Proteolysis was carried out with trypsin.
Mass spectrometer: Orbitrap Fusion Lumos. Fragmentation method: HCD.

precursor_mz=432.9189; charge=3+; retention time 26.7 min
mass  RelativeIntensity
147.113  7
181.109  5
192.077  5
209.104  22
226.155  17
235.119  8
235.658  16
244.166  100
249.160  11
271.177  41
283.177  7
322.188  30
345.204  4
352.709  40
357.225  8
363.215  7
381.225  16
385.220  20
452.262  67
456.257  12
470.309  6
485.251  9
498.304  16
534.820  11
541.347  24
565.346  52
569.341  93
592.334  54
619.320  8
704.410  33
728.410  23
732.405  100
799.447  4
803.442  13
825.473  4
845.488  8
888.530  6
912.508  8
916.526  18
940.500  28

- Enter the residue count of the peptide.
  11 residues.

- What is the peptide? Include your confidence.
  LDRLAYIAHPK (prob. 99%)

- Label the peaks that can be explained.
  147.113  y1+
244.166  y2+
381.225  y3+
452.262  y4+
565.346  y5+
283.177  y5++
728.410  y6+
799.447  y7+
534.820  y9++
592.334  y10++
385.220  b3+
498.304  b4+
569.341  b5+
732.405  b6+
845.488  b7+
916.526  b8+
226.155  y2-H2O+
363.215  y3-H2O+
357.225  a3+
470.309  a4+
541.347  a5+
704.410  a6+
888.530  a8+
181.109  internal-AH-CO
209.104  internal-AH
235.119  internal-HP
322.188  internal-IAH
456.257  internal-DRLA
485.251  internal-YIAH

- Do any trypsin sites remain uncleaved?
  It contains 1, located after R3.